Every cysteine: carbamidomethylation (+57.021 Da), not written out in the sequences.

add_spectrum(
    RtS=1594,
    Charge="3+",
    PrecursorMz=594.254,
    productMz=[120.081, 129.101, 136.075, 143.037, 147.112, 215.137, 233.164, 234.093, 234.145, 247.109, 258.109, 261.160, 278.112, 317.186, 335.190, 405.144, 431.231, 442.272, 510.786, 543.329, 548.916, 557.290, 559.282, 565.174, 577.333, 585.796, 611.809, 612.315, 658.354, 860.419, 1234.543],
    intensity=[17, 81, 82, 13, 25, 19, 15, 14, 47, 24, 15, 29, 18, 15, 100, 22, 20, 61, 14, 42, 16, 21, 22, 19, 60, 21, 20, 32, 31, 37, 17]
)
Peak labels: y4 (442.272) | y5 (543.329) | y6 (658.354) | y8 (860.419) | b3 (405.144) | b4 (565.174)
Proposed peptide: QM(ox)ECLNESDDTPLGR
Certainty: 90%
PTMs: oxidation on M2; Theoretical neutral mass: 1779.7404 Da; Matched intensity: 22%; Bond coverage: 6 of 14; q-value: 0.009; Protein: Thioredoxin-like protein (txl-1, G5EES9); Neutral mass: 1779.740 Da; Residues whose order the peaks leave open: Q1-E3, L5-E7, S8-D9, P12-R15

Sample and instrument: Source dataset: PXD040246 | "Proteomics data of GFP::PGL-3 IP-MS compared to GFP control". The sample was sourced from Caenorhabditis elegans. Conditions of this sample: material: embryos; treatment: heat stress (26 °C); extract: GFP-Trap immunoprecipitation. Peptides were generated by digestion with trypsin. Spectra were acquired by HCD fragmentation; the instrument was Orbitrap Exploris 480.